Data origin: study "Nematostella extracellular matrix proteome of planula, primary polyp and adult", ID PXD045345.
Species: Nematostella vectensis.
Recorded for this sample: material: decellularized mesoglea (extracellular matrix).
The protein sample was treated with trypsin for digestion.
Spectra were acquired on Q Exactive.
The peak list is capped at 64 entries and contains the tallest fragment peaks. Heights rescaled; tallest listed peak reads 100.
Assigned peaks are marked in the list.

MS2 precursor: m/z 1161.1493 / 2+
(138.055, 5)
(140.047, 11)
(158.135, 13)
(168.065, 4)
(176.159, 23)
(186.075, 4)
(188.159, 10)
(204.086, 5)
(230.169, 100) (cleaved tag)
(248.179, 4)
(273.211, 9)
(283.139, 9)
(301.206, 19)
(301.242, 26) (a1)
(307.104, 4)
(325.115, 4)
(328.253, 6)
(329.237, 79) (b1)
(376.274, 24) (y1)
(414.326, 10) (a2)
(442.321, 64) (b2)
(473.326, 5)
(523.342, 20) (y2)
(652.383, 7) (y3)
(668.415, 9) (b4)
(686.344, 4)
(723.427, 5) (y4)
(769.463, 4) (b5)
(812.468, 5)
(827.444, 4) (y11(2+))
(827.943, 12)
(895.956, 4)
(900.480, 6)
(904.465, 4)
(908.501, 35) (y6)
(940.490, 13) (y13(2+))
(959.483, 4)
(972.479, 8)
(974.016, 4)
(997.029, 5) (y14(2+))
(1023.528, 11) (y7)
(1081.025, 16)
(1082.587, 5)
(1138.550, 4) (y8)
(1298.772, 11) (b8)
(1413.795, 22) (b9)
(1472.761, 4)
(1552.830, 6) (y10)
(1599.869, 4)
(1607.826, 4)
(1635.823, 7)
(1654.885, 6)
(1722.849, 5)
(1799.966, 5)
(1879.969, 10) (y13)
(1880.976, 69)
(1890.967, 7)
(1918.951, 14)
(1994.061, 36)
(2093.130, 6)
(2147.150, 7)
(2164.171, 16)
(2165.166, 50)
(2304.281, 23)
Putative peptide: [+229.1629]-VLPETGK[+229.1629]DDGQAEFK[+229.1629] (confidence 99%)
Modifications: a TMT 6/10/11-plex tag on the N-terminus, a TMT 6/10/11-plex tag on K7 and a TMT 6/10/11-plex tag on K15
Molecular formula: C95[13C]12H172N21[15N]3O32
Calculated mass: 2320.2883 Da
Mass error: -1.8 ppm
Share of listed intensity explained: 50%
Protein match: Uncharacterized protein (NEMVEDRAFT_v1g208719, A7S971)
Species: Nematostella vectensis